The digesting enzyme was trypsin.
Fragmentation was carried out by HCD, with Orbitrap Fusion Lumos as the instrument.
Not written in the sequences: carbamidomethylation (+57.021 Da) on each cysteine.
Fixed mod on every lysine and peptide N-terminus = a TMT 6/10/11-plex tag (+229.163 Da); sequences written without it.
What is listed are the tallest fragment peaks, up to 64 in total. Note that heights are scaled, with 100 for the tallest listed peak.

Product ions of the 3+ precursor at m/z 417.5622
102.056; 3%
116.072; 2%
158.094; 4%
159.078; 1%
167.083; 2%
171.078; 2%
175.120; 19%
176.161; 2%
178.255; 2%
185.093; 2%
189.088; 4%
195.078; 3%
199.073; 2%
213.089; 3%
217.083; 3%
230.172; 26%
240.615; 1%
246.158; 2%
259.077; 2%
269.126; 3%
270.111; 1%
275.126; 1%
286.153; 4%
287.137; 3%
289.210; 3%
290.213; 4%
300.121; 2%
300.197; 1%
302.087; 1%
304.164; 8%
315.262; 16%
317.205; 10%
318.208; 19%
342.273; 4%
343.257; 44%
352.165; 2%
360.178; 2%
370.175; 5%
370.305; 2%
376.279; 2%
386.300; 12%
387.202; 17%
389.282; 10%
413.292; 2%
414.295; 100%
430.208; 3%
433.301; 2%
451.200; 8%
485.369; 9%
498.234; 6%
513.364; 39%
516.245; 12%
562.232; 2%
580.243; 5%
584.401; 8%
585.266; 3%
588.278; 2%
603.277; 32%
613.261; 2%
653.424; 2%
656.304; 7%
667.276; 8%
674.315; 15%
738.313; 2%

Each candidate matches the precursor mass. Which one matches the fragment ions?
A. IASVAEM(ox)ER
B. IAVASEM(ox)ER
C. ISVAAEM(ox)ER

Choose B, IAVASEM(ox)ER.

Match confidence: 0.99
Peak labels: y1 (175.12) | y2 (304.16) | y3 (451.20) | y4 (580.24) | y5 (667.28) | y6 (738.31) | b1 (343.26) | b2 (414.30) | b3 (513.36) | b4 (584.40) | y1-17 (158.09) | y2-18 (286.15) | y2-17 (287.14) | y3-64 (387.20) | y4-64 (516.25) | y4-18 (562.23) | y5-64 (603.28) | y6-64 (674.32) | b5-18 (653.42) | a1 (315.26) | a2 (386.30) | a3 (485.37) | internal-AS (159.08) | internal-SE-28 (189.09) | internal-SE-18 (199.07) | internal-SE (217.08) | immonium E (102.06) | intact tag (230.17)